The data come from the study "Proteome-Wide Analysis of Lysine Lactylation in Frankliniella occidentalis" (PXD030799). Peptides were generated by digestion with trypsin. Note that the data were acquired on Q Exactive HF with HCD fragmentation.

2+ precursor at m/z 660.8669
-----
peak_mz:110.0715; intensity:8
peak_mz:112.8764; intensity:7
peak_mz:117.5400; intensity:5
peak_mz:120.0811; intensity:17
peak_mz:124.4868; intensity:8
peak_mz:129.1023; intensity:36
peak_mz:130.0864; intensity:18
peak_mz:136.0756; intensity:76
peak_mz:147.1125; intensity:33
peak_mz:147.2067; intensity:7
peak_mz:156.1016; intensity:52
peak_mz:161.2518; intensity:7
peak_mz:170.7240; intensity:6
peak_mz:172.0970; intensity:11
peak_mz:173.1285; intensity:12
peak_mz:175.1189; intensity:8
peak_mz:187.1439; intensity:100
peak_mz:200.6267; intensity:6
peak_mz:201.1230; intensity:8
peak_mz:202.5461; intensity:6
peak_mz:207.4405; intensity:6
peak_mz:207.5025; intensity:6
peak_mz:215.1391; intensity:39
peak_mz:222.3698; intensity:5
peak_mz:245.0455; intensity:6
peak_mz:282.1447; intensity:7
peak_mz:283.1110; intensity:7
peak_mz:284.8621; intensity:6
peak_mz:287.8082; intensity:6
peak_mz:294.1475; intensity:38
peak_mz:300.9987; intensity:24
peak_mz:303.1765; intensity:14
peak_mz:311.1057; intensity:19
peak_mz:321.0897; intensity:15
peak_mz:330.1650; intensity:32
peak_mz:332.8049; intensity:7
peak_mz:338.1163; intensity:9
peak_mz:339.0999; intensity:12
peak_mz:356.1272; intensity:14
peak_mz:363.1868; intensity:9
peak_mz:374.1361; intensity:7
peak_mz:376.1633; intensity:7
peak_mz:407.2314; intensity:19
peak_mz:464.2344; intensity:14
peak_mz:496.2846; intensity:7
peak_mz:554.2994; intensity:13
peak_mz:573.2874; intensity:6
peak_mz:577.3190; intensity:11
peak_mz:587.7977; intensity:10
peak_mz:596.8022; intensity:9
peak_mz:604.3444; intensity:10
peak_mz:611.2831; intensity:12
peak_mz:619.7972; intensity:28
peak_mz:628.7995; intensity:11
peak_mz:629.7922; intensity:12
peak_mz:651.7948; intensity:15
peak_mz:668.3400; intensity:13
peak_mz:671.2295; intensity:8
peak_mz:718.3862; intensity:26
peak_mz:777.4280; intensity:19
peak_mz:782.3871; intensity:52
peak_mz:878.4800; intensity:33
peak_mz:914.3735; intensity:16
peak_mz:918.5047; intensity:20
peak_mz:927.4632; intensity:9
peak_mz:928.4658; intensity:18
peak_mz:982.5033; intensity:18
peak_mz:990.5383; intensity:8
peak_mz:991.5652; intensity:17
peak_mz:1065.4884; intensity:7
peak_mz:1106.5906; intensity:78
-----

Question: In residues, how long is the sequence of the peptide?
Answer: It has 11 residues.

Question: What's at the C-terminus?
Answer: Lysine, written K.

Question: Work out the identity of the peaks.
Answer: 147.1125 (y1), 363.1868 (y3), 464.2344 (y4), 577.3190 (y5), 777.4280 (y6), 878.4800 (y7), 991.5652 (y8), 496.2846 (y8^2), 1106.5906 (y9), 215.1391 (b2), 330.1650 (b3), 129.1023 (y1-H2O), 130.0864 (y1-NH3), 187.1439 (a2)

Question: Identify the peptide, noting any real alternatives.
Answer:
#1 TLDLTK(lac)LTSEK	90%